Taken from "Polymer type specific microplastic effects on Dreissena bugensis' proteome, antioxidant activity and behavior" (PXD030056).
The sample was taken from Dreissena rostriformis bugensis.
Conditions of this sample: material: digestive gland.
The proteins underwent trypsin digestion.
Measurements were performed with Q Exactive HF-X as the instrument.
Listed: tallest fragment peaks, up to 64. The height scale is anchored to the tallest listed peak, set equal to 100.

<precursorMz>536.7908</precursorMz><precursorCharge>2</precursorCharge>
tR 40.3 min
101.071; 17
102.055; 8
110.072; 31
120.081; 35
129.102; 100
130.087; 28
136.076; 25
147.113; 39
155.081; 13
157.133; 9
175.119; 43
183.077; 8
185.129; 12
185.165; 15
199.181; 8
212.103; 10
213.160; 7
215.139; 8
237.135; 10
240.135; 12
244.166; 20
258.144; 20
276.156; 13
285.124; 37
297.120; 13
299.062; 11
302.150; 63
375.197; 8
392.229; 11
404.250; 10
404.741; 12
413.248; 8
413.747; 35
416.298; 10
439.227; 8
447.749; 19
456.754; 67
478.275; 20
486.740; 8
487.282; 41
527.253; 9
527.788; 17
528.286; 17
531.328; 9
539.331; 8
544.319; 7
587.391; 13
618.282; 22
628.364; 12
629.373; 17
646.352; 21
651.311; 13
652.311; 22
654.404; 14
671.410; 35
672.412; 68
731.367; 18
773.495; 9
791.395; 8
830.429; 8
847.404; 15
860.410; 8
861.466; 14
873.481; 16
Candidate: QANLDDLKR
Assignment confidence: 0.85
Mods: none | Monoisotopic mass: 1071.5673 Da | Bonds covered: 5 of 8 | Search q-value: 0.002 | Source protein: Paramyosin (DPMN_112278, A0A9D4QQI0) | Protein positions: 231-239 | Precursor neutral mass: 1071.567 Da | Peptide ends: one end was not made by the enzyme
Annotation: a1 101.07 | y1 175.12 | b2-NH3 183.08 | b3-NH3 297.12 | y3 416.30 | precursor-H2O²⁺ 527.79 | precursor-H2O²⁺+i 528.29 | y4 531.33 | y5 646.35 | y7 873.48